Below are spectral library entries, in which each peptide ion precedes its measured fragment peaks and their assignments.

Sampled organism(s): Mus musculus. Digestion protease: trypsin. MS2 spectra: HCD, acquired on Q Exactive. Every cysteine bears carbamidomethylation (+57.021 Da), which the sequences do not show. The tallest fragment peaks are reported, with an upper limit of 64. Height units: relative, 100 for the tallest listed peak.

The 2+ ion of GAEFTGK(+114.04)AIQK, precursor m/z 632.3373
101.0714 62 a(2)+
102.0554 54 E immonium
120.0811 38 F immonium
129.0660 87 b(2)+
129.1023 25 y(1)-H2O+
130.0863 29 y(1)-NH3+
147.1128 32 y(1)+
175.1181 9
187.8322 8
230.1130 8 a(3)+
231.1141 10 FT-H2O internal
249.1229 14 FT internal
258.1079 70 b(3)+
258.1447 13 y(2)-NH3+
275.1717 13 y(2)+
370.6877 26
388.2548 14 y(3)+
427.2619 8
459.2927 42 y(4)+
503.7886 12 y(8)++
520.7009 9
573.6237 9
577.3201 25
578.2756 10
585.3360 10
600.7249 22
600.9297 53
606.7360 32
609.7383 58
609.9385 48
610.1373 49
610.3400 9
612.3395 9
616.9826 51
617.1517 10
618.3080 100
621.6606 27
655.1241 10
731.1630 13
731.7342 12
740.3658 9
741.0943 9
758.4554 69 y(6)+
859.4982 82 y(7)+
860.4792 13
1006.5642 37 y(8)+
Confidence: high